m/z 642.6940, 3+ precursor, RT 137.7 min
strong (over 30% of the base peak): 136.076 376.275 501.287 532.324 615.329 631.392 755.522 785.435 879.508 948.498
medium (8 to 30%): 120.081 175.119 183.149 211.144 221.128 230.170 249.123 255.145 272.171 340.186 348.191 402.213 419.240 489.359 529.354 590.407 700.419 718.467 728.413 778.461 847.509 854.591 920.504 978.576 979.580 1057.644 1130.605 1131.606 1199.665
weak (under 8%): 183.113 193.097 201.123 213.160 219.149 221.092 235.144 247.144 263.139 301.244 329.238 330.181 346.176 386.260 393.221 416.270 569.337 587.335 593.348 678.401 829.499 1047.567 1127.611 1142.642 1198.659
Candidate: [+229.1629]-VGDNIGYVTFVLFPR
Confidence: secure
Elemental formula: C89[13C]4H141N20[15N]O23 | Precursor mass error: -0.6 ppm | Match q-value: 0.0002 | Protein match: Actin-related protein 2/3 complex subunit 2 (Arpc2, Q9VIM5) | Stretches of unproven order: none
Fragment assignments:
785.435  b6
615.329  b4
136.076  imm Y
879.508  y7
948.498  b7
501.287  b3
532.324  y4
631.392  y5
778.461  y6
419.240  y3
255.145  y2-NH3
120.081  imm F
728.413  b5
230.170  cleaved tag
272.171  y2
920.504  a7
979.580  y8+i
700.419  a5
978.576  y8
221.128  internal TF-CO
175.119  y1
249.123  internal TF
1199.665  y10+i
1131.606  b9-H2O+i
348.191  internal VTF
1130.605  b9-H2O
402.213  y3-NH3
193.097  internal GY-CO
329.238  b1
1198.659  y10
201.123  internal VT
1047.567  b8
219.149  internal FV-CO
247.144  internal FV
587.335  a4
235.144  internal YV-CO
221.092  internal GY
213.160  internal VL
330.181  internal VTF-H2O
301.244  a1
386.260  b2
183.113  internal VT-H2O
263.139  internal YV

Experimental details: Organism: Drosophila melanogaster. Conditions of this sample: run type: fraction series; strain: w1118; material: thorax (skeletal muscle), male; mixed conditions: age 1 week and 8 weeks; fraction: 14. Enzymatic digestion was performed using trypsin. How were the spectra acquired? On Orbitrap Fusion, using HCD.